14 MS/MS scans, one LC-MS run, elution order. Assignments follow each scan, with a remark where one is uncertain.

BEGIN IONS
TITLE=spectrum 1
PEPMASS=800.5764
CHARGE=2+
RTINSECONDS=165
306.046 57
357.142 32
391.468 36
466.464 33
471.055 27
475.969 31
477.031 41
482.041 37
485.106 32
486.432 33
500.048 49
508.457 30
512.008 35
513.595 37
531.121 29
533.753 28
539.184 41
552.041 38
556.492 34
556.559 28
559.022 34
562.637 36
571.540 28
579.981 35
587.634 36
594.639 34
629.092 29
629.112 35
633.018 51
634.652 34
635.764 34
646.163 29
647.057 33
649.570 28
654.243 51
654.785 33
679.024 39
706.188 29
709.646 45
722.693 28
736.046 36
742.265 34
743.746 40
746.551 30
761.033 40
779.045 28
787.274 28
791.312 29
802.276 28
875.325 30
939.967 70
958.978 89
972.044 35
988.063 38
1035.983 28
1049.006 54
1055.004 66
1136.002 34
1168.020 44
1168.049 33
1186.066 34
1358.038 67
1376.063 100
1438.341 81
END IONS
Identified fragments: none made
Best candidate: no reliable match

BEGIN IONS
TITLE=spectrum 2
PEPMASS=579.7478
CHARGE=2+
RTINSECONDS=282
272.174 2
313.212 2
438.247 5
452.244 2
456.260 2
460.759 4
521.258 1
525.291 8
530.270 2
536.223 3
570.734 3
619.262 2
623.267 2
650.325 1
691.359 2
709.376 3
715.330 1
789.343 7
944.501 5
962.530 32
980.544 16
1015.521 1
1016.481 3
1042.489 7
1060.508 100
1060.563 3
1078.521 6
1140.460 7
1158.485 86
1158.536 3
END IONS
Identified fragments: none made
Best candidate: no reliable match

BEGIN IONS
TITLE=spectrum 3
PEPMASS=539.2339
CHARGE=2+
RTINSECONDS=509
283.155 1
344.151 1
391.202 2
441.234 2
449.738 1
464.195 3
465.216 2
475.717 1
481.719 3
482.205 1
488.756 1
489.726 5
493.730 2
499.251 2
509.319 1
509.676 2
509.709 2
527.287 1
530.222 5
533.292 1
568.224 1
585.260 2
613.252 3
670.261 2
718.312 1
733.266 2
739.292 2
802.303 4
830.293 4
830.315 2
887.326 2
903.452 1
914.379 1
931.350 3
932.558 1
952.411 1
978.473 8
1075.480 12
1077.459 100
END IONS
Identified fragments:
465.216,y4
613.252,b4
670.261,b5
830.293,b6
931.350,b7
802.303,a6
530.222,parent-H2O^2
1077.459,parent
Best candidate: RY(+79.97)NVGC(+57.02)TK (more likely than not)

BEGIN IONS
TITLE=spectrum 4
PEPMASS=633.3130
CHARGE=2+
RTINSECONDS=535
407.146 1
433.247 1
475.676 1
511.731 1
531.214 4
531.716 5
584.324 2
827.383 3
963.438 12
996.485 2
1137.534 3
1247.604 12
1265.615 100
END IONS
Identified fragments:
584.324,y5
1137.534,y9
963.438,b8
511.731,y8-H2O^2
1265.615,parent
Best candidate: KPRY(+79.97)GSPPQR (about even); else KPRYGS(+79.97)PPQR (less likely)

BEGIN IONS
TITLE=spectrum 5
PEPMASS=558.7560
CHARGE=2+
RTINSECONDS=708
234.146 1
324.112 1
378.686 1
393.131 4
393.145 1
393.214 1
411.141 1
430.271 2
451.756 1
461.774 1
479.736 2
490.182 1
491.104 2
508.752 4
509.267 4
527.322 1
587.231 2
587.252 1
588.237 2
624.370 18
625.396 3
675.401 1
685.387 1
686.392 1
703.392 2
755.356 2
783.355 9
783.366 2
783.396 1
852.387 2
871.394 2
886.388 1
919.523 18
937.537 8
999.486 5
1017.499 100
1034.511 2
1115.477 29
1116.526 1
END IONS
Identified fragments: none made
Best candidate: no peptide assigned

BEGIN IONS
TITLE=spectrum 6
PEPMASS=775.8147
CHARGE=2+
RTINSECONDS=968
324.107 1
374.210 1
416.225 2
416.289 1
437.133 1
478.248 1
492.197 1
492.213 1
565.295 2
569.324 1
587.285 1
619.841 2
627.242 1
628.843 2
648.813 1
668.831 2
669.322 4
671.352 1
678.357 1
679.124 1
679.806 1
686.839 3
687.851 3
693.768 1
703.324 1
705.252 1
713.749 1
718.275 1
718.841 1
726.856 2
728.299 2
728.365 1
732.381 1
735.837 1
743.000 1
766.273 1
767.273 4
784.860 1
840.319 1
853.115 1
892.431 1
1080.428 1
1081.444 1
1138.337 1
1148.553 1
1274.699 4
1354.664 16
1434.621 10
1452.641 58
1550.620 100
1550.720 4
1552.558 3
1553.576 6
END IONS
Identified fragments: none made
Best candidate: unassigned

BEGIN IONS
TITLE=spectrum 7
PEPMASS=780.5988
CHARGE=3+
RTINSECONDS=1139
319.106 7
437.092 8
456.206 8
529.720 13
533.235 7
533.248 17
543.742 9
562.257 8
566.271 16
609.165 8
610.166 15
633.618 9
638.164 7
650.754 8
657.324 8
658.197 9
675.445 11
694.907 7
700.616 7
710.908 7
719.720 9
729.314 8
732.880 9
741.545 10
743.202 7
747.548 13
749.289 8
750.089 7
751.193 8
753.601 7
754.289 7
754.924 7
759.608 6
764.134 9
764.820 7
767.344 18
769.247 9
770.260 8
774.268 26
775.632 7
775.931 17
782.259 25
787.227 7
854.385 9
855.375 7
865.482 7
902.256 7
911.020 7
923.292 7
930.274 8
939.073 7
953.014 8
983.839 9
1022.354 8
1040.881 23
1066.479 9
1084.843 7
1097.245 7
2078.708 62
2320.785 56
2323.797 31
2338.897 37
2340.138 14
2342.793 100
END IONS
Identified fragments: none made
Best candidate: no confident match

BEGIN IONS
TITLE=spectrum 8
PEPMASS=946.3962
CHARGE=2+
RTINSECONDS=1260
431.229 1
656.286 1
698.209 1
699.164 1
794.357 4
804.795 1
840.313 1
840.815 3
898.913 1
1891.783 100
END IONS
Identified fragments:
794.357,y6
804.795,y11^2
840.313,y12^2
431.229,y3-H2O
1891.783,parent
Best candidate: VLAQY(+79.97)Y(+79.97)TVTDEHHR (about even); else VLAQY(+79.97)YT(+79.97)VTDEHHR (less likely); else VLAQYY(+79.97)T(+79.97)VTDEHHR (less likely)

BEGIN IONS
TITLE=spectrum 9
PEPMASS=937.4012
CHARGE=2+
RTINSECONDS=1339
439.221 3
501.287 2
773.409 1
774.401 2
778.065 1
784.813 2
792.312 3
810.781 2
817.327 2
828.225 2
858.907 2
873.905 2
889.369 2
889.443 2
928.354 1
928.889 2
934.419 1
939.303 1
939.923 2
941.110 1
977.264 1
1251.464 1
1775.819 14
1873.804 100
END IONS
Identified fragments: none made
Best candidate: no reliable match

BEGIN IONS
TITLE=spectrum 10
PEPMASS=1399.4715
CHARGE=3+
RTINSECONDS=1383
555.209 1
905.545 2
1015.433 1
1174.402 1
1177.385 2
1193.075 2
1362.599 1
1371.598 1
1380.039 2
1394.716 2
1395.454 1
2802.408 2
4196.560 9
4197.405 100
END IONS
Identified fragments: none made
Best candidate: no confident match

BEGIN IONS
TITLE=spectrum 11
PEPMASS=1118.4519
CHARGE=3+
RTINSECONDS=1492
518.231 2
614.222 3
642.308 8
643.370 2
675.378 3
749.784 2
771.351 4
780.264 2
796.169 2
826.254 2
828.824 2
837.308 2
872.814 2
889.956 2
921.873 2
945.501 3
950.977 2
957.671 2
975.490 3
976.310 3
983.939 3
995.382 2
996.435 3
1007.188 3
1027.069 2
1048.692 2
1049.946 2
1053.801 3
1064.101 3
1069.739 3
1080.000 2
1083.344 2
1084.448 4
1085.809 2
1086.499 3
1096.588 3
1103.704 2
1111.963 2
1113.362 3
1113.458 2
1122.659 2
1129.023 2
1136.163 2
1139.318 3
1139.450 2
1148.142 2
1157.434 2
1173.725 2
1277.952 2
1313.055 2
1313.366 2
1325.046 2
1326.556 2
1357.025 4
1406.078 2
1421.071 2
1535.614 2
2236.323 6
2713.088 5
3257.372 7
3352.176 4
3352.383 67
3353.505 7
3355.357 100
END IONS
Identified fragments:
642.308,y6
771.351,y7
1113.458,b21^2
1406.078,y26-H3PO4^2
996.435,b19-H2O^2
1085.809,parent-H3PO4^3
Best candidate: ITETGAVKPTGEC(+57.02)SGEQS(+79.97)PDTNY(+79.97)EPPGEDK (less likely); else ITETGAVKPTGEC(+57.02)S(+79.97)GEQS(+79.97)PDTNYEPPGEDK (less likely); else ITETGAVKPT(+79.97)GEC(+57.02)SGEQS(+79.97)PDTNYEPPGEDK (less likely); else ITETGAVKPTGEC(+57.02)S(+79.97)GEQSPDTNY(+79.97)EPPGEDK (less likely)

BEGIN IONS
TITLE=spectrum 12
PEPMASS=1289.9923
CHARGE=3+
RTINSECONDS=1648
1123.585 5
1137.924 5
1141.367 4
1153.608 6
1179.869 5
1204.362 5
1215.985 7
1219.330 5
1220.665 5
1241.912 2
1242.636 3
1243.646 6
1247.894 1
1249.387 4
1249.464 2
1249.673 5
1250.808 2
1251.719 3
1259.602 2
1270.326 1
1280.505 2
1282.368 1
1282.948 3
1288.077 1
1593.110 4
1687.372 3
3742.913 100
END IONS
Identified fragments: none made
Best candidate: none found

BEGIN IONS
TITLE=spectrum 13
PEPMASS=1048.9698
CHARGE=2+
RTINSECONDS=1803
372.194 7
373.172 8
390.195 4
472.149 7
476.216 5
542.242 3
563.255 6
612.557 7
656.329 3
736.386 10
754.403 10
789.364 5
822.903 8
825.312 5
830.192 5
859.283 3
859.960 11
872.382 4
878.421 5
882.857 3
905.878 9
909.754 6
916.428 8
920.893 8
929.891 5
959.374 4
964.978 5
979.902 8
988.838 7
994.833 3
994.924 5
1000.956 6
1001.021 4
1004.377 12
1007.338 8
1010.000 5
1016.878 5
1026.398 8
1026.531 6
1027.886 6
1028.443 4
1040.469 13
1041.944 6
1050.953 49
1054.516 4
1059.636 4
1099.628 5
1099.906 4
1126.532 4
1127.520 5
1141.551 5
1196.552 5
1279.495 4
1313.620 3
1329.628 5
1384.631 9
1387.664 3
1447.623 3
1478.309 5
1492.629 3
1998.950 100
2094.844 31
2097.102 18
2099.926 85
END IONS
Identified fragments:
390.195,y3
1313.620,y11
1384.631,y12
472.149,b3
1126.532,b9
372.194,y3-H2O
373.172,y3-NH3
1196.552,b10-NH3
1040.469,parent-NH3^2
Best candidate: VY(+79.97)ELQASRVSS(+79.97)DVIDQK (about even); else VY(+79.97)ELQASRVS(+79.97)SDVIDQK (less likely)

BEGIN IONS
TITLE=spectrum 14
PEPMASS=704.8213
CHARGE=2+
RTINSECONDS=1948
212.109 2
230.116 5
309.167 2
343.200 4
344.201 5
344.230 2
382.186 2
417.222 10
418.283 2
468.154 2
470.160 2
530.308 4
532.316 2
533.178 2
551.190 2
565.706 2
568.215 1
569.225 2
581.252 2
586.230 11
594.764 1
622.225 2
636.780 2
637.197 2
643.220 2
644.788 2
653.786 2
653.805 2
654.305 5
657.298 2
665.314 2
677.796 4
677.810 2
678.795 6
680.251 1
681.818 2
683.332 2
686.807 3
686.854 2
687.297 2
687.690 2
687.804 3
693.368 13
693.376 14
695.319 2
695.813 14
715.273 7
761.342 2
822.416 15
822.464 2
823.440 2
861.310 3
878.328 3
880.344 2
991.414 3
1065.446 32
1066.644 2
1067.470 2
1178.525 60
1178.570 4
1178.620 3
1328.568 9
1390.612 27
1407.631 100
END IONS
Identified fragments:
417.222,y3
530.308,y4
693.368,y5
822.416,y6
1065.446,y7
1178.525,y8
653.786,y9^2
230.116,b2
343.200,b3
586.230,b4
715.273,b5
878.328,b6
991.414,b7
581.252,y8-NH3^2
644.788,y9-H2O^2
568.215,b4-H2O
861.310,b6-NH3
695.319,parent-H2O^2
695.813,parent-NH3^2
1407.631,parent
Best candidate: TQLY(+79.97)EYLQNR isolated at M+1 (highly likely)
Residues the ladder does not order: Q8-R10

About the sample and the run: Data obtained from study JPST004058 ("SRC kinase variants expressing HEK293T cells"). The biological material was derived from Homo sapiens. The sample: strain: HEK293T; material: cell lysate; extract: TiO2 phosphopeptide enrichment. The protease used was trypsin.